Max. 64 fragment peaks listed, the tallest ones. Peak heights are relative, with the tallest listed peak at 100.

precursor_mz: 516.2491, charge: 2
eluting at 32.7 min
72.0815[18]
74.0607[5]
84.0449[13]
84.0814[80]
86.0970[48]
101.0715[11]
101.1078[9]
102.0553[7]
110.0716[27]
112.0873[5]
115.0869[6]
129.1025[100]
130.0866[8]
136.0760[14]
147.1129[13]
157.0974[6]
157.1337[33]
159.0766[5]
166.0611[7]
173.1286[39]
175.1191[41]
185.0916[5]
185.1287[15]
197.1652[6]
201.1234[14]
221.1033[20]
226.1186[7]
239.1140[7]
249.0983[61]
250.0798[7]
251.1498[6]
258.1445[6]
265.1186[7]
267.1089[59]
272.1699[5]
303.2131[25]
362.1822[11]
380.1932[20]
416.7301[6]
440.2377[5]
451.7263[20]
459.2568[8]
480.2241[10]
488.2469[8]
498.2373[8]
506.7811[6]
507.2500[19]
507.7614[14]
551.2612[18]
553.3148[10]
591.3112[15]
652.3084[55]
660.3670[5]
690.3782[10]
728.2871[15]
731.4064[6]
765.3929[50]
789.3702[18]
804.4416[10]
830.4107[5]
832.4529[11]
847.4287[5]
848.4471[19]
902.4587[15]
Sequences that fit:
1) EHLTASMSR [confident, 99%]
Modified residues: none
Chemical formula: C41H70N14O15S
Calculated monoisotopic mass: 1030.4866 Da
Precursor mass error: -2.8 ppm
Intensity explained: 44%
Backbone bonds with an ion: 6 of 8
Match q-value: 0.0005
Protein's organism: Homo sapiens
Residues the ladder does not order: S6-S8
Peak labels: 74.0607 [imm T], 84.0449 [imm E-18], 86.0970 [imm L/I], 102.0553 [a1], 110.0716 [imm H], 112.0873 [imm R-17], 159.0766 [internal AS], 175.1191 [y1], 239.1140 [a2], 249.0983 [b2-18], 251.1498 [internal HL], 267.1089 [b2], 362.1822 [b3-18], 380.1932 [b3], 451.7263 [y8^2], 480.2241 [y4], 507.2500 [p-18^2], 551.2612 [y5], 652.3084 [y6], 765.3929 [y7], 902.4587 [y8]

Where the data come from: Species listed for the study: Homo sapiens and Mus musculus. Cleaved with trypsin. Data were collected on Q Exactive.